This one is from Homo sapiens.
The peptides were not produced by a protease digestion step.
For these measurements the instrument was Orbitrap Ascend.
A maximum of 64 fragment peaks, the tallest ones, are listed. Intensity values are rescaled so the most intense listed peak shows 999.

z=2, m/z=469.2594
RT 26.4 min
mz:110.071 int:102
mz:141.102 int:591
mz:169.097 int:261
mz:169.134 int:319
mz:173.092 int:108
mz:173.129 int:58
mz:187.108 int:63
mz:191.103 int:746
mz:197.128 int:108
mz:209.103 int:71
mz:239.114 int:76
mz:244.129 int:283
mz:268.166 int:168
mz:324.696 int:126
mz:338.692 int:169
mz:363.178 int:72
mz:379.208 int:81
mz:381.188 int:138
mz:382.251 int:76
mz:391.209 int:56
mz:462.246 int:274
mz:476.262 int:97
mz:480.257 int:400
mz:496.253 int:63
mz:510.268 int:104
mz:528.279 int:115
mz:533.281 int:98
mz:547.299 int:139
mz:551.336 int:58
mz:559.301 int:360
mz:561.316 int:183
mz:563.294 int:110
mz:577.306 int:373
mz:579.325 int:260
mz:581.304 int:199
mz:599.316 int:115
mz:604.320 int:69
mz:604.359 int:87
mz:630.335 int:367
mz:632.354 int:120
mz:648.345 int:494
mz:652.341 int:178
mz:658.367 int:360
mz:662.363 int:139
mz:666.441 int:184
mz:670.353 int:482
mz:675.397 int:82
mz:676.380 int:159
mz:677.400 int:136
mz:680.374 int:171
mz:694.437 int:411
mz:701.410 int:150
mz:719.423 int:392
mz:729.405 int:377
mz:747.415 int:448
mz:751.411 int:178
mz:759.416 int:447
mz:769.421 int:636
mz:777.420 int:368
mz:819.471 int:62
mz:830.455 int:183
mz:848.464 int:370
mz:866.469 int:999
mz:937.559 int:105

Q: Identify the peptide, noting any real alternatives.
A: APVAAHTVTA [99%]

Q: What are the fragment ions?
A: y2+ = 191.103, y5+ = 528.279, y6+ = 599.316, y7+ = 670.353, y8+ = 769.421, y9+ = 866.469, b2+ = 169.097, b3+ = 268.166, b6+ = 547.299, b7+ = 648.345, b8+ = 747.415, b9+ = 848.464, y2-H2O+ = 173.092, y5-H2O+ = 510.268, y6-H2O+ = 581.304, y7-H2O+ = 652.341, y8-H2O+ = 751.411, b7-H2O+ = 630.335, b8-H2O+ = 729.405, b9-H2O+ = 830.455, a2+ = 141.102, a8+ = 719.423, internal PV-CO = 169.134, internal PV = 197.128, internal AH = 209.103, internal HT = 239.114, internal VAAH = 379.208, internal AAHT = 381.188, internal PVAAH = 476.262, internal PVAAHT = 577.306, imm. H = 110.071

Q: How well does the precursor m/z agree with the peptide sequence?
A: The calculated value is m/z 469.2587, and the resulting error is +1.5 ppm.